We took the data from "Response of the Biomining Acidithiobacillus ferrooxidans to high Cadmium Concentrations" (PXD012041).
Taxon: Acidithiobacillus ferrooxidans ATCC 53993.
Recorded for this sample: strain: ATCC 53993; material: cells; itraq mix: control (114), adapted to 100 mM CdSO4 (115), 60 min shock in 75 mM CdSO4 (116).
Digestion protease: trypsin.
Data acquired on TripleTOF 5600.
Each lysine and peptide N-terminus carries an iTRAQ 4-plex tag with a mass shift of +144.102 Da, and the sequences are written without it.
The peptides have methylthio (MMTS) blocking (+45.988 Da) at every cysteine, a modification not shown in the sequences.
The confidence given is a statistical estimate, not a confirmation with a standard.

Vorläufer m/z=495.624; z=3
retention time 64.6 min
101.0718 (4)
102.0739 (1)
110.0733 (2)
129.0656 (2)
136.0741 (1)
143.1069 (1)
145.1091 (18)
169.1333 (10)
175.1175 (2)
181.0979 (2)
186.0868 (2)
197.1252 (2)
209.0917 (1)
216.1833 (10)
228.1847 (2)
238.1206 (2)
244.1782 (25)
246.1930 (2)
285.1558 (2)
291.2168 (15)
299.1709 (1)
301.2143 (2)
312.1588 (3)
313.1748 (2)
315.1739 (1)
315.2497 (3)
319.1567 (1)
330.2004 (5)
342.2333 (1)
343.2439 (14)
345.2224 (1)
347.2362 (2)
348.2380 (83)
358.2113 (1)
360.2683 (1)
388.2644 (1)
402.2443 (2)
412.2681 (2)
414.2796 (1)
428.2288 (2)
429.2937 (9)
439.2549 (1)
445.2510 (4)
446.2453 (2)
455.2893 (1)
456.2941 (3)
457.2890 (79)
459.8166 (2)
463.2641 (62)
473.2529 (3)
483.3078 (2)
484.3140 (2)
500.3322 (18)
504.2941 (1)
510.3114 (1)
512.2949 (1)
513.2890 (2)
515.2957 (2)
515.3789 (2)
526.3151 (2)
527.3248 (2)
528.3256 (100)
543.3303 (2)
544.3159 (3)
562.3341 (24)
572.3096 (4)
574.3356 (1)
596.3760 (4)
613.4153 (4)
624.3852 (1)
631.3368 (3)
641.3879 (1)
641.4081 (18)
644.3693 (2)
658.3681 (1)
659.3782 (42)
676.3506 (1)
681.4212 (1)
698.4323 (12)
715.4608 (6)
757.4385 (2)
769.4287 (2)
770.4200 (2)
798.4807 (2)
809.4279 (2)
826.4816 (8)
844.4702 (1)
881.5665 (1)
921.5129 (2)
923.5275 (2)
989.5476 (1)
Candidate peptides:
1) VVNALGQPVDGK [99%]
Modified residues: only the fixed ones
Theoretical neutral mass: 1483.8602 Da
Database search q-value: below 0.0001
Source protein: ATP synthase subunit alpha (atpA, B5ER44)
Organism: Acidithiobacillus ferrooxidans
Order not fixed by the main ion series: none
Fragment matches: [(291.2168, "y1"), (348.2380, "y2"), (463.2641, "y3"), (562.3341, "y4"), (659.3782, "y5"), (330.2004, "y5^2"), (844.4702, "y7"), (244.1782, "b1"), (343.2439, "b2"), (457.2890, "b3"), (528.3256, "b4"), (641.4081, "b5"), (698.4323, "b6"), (826.4816, "b7"), (923.5275, "b8"), (445.2510, "y3-18"), (446.2453, "y3-17"), (544.3159, "y4-18"), (769.4287, "y6-18"), (770.4200, "y6-17"), (510.3114, "b4-18"), (624.3852, "b5-17"), (216.1833, "a1"), (315.2497, "a2"), (429.2937, "a3"), (500.3322, "a4"), (613.4153, "a5"), (186.0868, "int. NA"), (285.1558, "int. VNA"), (299.1709, "int. NAL"), (101.0718, "Imm-Q"), (145.1091, "tag ion")]